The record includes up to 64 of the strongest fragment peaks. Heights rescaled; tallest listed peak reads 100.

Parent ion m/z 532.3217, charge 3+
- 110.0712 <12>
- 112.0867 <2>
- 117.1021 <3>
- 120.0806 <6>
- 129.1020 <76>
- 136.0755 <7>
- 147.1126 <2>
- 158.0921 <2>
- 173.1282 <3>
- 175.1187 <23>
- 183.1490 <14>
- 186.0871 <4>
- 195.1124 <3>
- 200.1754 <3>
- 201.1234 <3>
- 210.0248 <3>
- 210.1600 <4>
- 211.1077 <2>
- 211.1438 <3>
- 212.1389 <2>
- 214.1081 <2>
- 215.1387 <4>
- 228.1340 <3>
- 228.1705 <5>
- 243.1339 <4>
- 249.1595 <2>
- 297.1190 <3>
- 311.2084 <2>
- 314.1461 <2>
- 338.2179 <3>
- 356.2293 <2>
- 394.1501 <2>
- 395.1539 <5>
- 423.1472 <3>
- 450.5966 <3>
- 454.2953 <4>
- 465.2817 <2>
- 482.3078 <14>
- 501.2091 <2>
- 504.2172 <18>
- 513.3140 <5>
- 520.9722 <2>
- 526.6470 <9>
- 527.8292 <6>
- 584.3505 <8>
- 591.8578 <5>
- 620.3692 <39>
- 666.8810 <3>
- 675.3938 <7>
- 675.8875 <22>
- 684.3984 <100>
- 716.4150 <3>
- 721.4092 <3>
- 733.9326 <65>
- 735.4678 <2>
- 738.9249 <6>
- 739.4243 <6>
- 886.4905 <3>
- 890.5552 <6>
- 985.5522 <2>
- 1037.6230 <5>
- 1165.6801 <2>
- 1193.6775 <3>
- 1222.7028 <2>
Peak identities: immonium R-NH3 112.0867, immonium F 120.0806, y1-NH3 158.0921, y1 175.1187, internal QG 186.0871, internal PP 195.1124, a2 200.1754, b2-H2O 210.1600, b2-NH3 211.1438, internal VQ 228.1340, b2 228.1705, internal QGQ 314.1461, b3-H2O 338.2179, b3 356.2293, y8++ 454.2953, y4-NH3 465.2817, y4 482.3078, precursor-NH3+++ 526.6470, y9++ 527.8292, y10++ 591.8578, y11++ 620.3692, y12-NH3++ 675.8875, y12++ 684.3984, y13++ 733.9326, y8-NH3 890.5552, y9-NH3 1037.6230, y10-NH3 1165.6801, b11-NH3 1193.6775, y11-NH3 1222.7028
Assignment: KVQGQFGVIRPPLR
Assignment confidence: 0.99
Runners-up: none
Modified residues: none; Chemical formula: C73H123N23O17; Monoisotopic mass: 1593.9467 Da; Mass error: -2.2 ppm; Share of listed intensity explained: 61%; Bonds covered: 8 of 13; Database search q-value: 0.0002; Residues the ladder does not order: G7-R10, P11-L13

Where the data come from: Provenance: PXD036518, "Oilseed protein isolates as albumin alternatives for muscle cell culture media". Digestion: trypsin. Acquired on Orbitrap Exploris 480 with HCD.